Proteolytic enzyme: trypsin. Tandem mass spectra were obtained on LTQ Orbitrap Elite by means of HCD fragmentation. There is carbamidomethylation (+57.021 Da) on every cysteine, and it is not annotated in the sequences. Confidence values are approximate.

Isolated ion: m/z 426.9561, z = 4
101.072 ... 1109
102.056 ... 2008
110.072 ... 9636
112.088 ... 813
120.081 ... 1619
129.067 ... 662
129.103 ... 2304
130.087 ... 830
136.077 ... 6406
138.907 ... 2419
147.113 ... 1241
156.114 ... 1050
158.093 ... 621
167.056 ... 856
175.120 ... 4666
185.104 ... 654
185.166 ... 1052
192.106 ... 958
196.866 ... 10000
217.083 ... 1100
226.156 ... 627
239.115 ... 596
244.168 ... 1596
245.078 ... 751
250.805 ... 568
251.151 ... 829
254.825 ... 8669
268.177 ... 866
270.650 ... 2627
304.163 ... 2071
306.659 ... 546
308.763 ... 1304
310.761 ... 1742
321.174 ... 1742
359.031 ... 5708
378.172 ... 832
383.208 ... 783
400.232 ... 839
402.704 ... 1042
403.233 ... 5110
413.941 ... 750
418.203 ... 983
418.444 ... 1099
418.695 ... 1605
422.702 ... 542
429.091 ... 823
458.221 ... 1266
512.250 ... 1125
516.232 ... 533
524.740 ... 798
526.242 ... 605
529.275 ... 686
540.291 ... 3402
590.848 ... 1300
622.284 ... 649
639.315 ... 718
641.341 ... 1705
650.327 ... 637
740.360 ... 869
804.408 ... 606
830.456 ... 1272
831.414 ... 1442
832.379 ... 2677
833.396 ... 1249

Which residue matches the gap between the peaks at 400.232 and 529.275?
That is a gap of 129.043, so it matches glutamate (E) (residue mass 129.043).

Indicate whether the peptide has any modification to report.
None to report.

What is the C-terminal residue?
R = arginine.

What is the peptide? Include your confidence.
KRDEQDEYTHVER (confidence 99%)

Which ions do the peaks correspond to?
101.072	Imm-Q
102.056	Imm-E
110.072	Imm-H
112.088	Imm-R-NH3
136.077	Imm-Y
158.093	y1-NH3
175.120	y1
192.106	b3-NH3²⁺
217.083	int(DE-CO)
239.115	int(TH)
245.078	int(DE)
268.177	b2-NH3
270.650	y4²⁺
304.163	y2
321.174	y5²⁺
378.172	b6-NH3²⁺
383.208	b3-NH3
400.232	b3
402.704	y6²⁺
403.233	y3
422.702	prec-NH3⁴⁺
458.221	y7-H2O²⁺
512.250	b4-NH3
516.232	y8-NH3²⁺
524.740	y8²⁺
526.242	y12³⁺
529.275	b4
540.291	y4
641.341	y5
804.408	y6

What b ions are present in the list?
b3 and b4.

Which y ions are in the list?
y1, y2, y3, y4, y5, y6, y8 and y12.

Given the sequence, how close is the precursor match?
Theoretical m/z 426.9539; mass error +5.3 ppm.

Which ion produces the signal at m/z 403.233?
What appears at m/z 403.233 is y3, namely the last 3 residues (VER), charge 1+.